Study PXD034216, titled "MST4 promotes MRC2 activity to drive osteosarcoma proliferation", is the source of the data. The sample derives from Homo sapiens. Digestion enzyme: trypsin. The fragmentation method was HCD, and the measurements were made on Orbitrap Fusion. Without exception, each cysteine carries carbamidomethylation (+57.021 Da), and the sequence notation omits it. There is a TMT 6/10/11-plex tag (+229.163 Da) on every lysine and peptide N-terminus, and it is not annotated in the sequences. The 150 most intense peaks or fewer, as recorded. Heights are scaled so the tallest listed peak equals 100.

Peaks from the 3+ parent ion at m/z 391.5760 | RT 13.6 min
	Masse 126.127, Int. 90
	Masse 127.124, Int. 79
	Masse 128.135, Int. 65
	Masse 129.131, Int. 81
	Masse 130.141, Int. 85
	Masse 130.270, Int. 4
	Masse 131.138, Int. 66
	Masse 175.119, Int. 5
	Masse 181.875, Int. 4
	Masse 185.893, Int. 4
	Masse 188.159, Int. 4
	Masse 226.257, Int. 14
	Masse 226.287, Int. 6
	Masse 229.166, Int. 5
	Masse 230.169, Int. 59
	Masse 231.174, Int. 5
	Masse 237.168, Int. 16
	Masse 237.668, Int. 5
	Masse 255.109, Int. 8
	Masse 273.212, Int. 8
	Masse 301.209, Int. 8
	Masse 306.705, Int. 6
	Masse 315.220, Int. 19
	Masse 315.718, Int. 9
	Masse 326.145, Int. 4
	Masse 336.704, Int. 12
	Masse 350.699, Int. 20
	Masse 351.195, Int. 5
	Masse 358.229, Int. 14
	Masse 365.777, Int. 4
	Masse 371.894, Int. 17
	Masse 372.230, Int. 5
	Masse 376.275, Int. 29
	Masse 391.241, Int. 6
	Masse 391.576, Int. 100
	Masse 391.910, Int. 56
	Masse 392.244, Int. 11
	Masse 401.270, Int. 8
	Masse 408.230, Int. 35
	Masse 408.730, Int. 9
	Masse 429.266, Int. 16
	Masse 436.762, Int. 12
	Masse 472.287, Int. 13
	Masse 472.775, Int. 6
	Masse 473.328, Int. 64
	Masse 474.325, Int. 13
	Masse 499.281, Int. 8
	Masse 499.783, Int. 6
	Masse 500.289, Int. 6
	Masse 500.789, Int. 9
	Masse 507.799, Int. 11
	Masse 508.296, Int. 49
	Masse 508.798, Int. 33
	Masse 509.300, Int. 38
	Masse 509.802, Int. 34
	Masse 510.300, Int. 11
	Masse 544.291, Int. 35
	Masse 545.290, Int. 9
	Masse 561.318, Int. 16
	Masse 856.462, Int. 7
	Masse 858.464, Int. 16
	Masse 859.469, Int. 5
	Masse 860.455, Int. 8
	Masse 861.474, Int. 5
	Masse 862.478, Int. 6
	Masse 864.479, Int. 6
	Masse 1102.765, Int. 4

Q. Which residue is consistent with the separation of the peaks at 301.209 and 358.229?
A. A gap of 57.020 fits glycine (G), residue mass 57.021.

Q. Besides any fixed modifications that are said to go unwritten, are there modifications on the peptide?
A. No, nothing to report.

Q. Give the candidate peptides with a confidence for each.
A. AGADRPK
Probability: 99%

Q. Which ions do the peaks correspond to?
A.
| m/z | ion |
|---|---|
| 376.28 | y1 |
| 473.33 | y2 |
| 237.17 | y2^2 |
| 315.22 | y3^2 |
| 436.76 | y6^2 |
| 301.21 | b1 |
| 358.23 | b2 |
| 429.27 | b3 |
| 544.29 | b4 |
| 350.70 | b5^2 |
| 306.71 | y3-NH3^2 |
| 273.21 | a1 |
| 401.27 | a3 |
| 391.58 | precursor^3 |
| 230.17 | tag ion |
| 126.13 | tag reporter |
| 127.12 | tag reporter |
| 128.14 | tag reporter |
| 129.13 | tag reporter |
| 130.14 | tag reporter |
| 131.14 | tag reporter |
| 231.17 | tag ion 13C |
| 237.67 | y2^2 13C |
| 315.72 | y3^2 13C |
| 391.91 | precursor^3 13C |
| 392.24 | precursor^3 13C2 |
| 545.29 | b4 13C |

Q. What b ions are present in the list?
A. b1, b2, b3, b4 and b5.

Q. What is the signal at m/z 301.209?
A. The annotation at m/z 301.209 is b1, which stands for the first residue (A), charge 1+.

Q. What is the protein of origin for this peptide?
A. Inhibitor of growth protein 1 (ING1, Q9UK53), residues 272 to 278.